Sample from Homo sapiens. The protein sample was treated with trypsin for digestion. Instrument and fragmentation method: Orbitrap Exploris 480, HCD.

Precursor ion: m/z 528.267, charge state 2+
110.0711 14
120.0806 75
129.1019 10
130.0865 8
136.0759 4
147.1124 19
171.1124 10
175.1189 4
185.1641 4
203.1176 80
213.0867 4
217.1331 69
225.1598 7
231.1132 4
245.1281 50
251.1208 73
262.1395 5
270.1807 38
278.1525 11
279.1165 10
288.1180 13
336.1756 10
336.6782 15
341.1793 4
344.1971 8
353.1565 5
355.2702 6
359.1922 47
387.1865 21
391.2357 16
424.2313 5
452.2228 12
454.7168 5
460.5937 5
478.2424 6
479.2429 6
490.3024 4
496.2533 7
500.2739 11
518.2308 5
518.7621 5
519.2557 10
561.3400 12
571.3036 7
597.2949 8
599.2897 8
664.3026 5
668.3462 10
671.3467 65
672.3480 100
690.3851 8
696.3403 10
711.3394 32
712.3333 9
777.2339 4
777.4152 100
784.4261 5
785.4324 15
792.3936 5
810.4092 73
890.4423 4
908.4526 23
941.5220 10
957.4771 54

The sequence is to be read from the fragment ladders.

The 2+ precursor at m/z 528.267 corresponds to a neutral mass of 1054.519 Da.

y-ion ladder, read starting at the C-terminus, from H2O plus a proton (19.018):
y1 147.1124: +128.0946 = K
y2 278.1525: +131.0401 = M
y3 391.2357: +113.0832 = L/I
y4 490.3024: +99.0667 = V
y5 561.3400: +71.0376 = A
y6 690.3851: +129.0451 = E
y7 777.4152: +87.0301 = S
y8 908.4526: +131.0374 = M
MH+ minus the last y ion: 147.07 = F

Spectrum assigned to FMSEAVIMK (calc. 1054.519 Da). The ladders do not distinguish L from I.

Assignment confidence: very high
Marked peaks:
147.1124 → y1
278.1525 → y2
391.2357 → y3
490.3024 → y4
561.3400 → y5
690.3851 → y6
777.4152 → y7
908.4526 → y8
279.1165 → b2
129.1019 → y1-H2O
130.0865 → y1-NH3
890.4423 → y8-H2O
251.1208 → a2
519.2557 → p-H2O++
288.1180 → SEA internal
344.1971 → VIM internal
387.1865 → SEAV internal
120.0806 → Imm-F